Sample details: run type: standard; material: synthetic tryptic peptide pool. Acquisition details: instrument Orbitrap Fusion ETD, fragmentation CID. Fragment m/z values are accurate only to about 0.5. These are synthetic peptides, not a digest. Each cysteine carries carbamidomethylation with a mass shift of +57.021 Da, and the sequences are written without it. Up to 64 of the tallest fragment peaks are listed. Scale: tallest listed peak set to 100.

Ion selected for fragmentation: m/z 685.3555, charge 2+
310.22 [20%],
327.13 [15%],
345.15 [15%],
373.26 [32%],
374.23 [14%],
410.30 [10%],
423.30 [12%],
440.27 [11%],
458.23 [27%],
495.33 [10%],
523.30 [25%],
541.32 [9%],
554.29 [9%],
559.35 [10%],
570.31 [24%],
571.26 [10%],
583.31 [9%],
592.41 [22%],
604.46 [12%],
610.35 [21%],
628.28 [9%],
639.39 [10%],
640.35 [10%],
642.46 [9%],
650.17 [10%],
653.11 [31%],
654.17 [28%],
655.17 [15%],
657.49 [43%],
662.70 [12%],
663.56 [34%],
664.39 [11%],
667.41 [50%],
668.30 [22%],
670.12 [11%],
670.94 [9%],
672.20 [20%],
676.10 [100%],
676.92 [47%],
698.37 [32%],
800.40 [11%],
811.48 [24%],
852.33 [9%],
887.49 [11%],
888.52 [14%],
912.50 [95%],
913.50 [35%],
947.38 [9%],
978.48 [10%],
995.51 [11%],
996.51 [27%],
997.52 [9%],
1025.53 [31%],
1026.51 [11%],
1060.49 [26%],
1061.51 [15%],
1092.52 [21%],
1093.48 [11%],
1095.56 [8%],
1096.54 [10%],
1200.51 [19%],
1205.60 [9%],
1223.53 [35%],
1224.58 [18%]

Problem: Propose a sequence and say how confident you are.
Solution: DASAITLQM(+15.99)LYK [99%]

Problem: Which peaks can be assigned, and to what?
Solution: y2 310.22; b4-H2O 327.13; b4 345.15; y3 423.30; b5-H2O 440.27; b5 458.23; b6-H2O 541.32; b6 559.35; y4 570.31; y4 isotope 571.26; y10 2+ 592.41; precursor-H2O 2+ 676.10; y5 698.37; b8 800.40; y6 811.48; y7 912.50; y7 isotope 913.50; b9 947.38; y8 1025.53; y8 isotope 1026.51; b10 1060.49; b10 isotope 1061.51; y9 1096.54; b11-H2O 1205.60; b11 1223.53; b11 isotope 1224.58

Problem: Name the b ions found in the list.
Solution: b4, b5, b6, b8, b9, b10 and b11.

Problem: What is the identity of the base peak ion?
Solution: For m/z 676.10, the assignment is precursor-H2O 2+: the whole peptide after loss of water.

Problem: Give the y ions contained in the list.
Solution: y2, y3, y4, y5, y6, y7, y8, y9 and y10.

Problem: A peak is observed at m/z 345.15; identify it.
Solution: The annotation at m/z 345.15 is b4, which stands for the first 4 residues (DASA), charge 1+.